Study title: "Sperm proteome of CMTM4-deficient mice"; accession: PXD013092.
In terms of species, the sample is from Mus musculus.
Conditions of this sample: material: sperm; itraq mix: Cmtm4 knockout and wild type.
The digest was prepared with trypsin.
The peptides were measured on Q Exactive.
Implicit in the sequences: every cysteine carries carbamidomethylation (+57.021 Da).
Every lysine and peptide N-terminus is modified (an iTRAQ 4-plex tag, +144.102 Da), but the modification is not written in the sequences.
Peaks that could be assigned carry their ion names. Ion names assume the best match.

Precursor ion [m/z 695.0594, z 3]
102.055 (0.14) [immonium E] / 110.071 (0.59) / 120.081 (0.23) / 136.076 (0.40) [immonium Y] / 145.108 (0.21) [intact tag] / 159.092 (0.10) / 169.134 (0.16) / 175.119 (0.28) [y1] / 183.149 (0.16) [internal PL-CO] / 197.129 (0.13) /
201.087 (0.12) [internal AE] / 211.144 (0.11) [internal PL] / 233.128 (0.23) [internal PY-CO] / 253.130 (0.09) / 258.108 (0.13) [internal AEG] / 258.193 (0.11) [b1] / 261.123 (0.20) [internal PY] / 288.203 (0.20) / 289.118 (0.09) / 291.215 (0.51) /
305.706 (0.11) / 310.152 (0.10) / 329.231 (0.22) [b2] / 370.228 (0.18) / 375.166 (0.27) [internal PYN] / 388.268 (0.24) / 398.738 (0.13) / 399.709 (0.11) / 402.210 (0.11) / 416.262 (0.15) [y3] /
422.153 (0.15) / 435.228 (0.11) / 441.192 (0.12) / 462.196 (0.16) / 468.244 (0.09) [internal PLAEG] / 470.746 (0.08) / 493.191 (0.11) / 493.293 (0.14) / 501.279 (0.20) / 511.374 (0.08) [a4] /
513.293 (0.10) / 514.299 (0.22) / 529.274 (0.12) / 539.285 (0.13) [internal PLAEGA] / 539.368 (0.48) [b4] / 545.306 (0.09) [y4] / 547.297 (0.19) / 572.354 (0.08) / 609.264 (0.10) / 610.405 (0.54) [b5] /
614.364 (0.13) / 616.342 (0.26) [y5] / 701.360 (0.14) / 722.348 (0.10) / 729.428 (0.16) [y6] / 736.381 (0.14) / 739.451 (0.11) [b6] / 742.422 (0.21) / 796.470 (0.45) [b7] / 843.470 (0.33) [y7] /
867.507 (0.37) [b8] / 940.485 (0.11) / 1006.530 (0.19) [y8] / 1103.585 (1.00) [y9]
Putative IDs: {"IAPLAEGALPYNLAELQR": "99%"}
Chemical formula: C92[13C]3H155N24[15N]O27 | Calculated mass: 2082.1595 Da | Mass error: -1.5 ppm | Intensity explained: 55% | Bond coverage: 15 of 17 | Protein match: Electrogenic aspartate/glutamate antiporter SLC25A12, mitochondrial (Slc25a12, Q8BH59) | Precursor neutral mass: 2082.156 Da | Order not shown by the fragments: P3-L4, L16-Q17